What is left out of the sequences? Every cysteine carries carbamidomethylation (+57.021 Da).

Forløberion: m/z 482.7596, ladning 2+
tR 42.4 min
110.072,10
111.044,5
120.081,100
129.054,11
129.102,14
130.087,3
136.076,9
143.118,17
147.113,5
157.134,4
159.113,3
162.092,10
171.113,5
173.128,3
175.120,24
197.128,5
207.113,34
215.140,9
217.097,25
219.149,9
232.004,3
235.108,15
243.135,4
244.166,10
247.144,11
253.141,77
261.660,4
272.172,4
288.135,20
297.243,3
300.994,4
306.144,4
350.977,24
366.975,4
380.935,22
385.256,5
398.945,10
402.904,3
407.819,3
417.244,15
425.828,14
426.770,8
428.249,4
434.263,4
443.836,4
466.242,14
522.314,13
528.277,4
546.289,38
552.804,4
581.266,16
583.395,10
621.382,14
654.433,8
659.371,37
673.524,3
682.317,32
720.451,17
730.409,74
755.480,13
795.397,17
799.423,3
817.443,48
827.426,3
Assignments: 175.12 -> y1 | 417.24 -> y3 | 546.29 -> y4 | 659.37 -> y5 | 730.41 -> y6 | 817.44 -> y7 | 235.11 -> b2 | 306.14 -> b3 | 528.28 -> y4-H2O | 799.42 -> y7-H2O | 217.10 -> b2-H2O | 288.14 -> b3-H2O | 207.11 -> a2 | 215.14 -> internal LE-CO | 243.14 -> internal LE | 120.08 -> imm. F
Top hit: FSALELER [60%] or FSALEAQAK [30%]
Observed mass: 963.505 Da

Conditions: The sample is from Homo sapiens. The method of fragmentation was HCD.